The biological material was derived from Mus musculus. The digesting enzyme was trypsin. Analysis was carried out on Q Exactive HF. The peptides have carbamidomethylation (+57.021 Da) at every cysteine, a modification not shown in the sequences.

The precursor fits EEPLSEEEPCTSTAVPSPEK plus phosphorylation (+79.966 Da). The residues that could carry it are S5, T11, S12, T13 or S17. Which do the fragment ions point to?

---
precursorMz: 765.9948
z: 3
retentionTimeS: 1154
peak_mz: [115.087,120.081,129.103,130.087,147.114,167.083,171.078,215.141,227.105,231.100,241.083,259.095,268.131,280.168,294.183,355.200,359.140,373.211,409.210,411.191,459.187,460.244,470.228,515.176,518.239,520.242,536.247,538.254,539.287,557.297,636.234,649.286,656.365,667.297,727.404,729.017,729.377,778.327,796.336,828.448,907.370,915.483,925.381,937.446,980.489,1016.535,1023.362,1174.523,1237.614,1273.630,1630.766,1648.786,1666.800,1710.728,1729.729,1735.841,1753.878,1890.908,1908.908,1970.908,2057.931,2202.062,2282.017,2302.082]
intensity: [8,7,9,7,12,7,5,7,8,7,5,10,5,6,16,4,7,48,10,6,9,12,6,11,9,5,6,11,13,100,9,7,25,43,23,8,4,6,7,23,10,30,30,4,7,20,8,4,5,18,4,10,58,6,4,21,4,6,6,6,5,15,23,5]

It is S5, and not T11, that fits b5 at 636.234, y10 at 1016.535 and b8 at 1023.362. The modification must be on S5, not on S12, to fit b5 at 636.234, y9 at 915.483 and y10 at 1016.535. It is S5, and not T13, that fits y8 at 828.448, y9 at 915.483 and y10 at 1016.535. Position of the modification: S5. Written out: EEPLS[Phospho]EEEPCTSTAVPSPEK.

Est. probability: 99%
Peak annotations:
ion	m/z
y1-H2O	129.10
y1-NH3	130.09
y1	147.11
int(EP)	227.11
a2	231.10
b2-H2O	241.08
b2	259.10
y3-H2O	355.20
int(PCT)	359.14
y3	373.21
int(PSPE)	411.19
y4	460.24
b5-H3PO4	538.25
y5-H2O	539.29
y5	557.30
b5	636.23
y6	656.37
b6-H3PO4	667.30
y7	727.40
b7-H3PO4	796.34
y8	828.45
y9	915.48
b8-H3PO4	925.38
y10	1016.54
b8	1023.36